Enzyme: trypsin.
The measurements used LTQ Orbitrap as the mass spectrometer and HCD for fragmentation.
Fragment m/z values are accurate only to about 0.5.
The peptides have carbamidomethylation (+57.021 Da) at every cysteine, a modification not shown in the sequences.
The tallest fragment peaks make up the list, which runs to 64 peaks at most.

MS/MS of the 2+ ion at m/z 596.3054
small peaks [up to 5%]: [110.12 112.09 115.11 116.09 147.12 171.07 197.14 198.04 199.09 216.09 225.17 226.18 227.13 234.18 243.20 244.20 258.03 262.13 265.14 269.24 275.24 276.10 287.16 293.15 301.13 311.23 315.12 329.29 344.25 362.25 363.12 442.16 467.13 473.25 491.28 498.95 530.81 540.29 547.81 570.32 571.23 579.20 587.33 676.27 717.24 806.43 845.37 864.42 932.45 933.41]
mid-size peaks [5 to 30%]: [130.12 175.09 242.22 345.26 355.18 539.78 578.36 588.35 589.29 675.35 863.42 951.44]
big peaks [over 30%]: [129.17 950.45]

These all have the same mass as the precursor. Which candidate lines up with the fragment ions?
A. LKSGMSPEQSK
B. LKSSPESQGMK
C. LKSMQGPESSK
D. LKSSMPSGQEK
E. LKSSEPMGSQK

Selected: A, LKSGMSPEQSK. The b and y ions that match come to 12 for A, 7 for B, 8 for C, 8 for D and 8 for E.

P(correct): 0.99
Labelled peaks:
129.17 → y(1)-H2O
147.12 → y(1)
225.17 → b(2)-NH3
234.18 → y(2)
242.22 → b(2)
329.29 → b(3)
344.25 → y(3)-H2O
345.26 → y(3)-NH3
362.25 → y(3)
491.28 → y(4)
539.78 → y(10)²⁺
570.32 → y(5)-H2O
588.35 → y(5)
589.29 → y(5) isotope
675.35 → y(6)
676.27 → y(6) isotope
806.43 → y(7)
863.42 → y(8)
864.42 → y(8) isotope
932.45 → y(9)-H2O
950.45 → y(9)
951.44 → y(9) isotope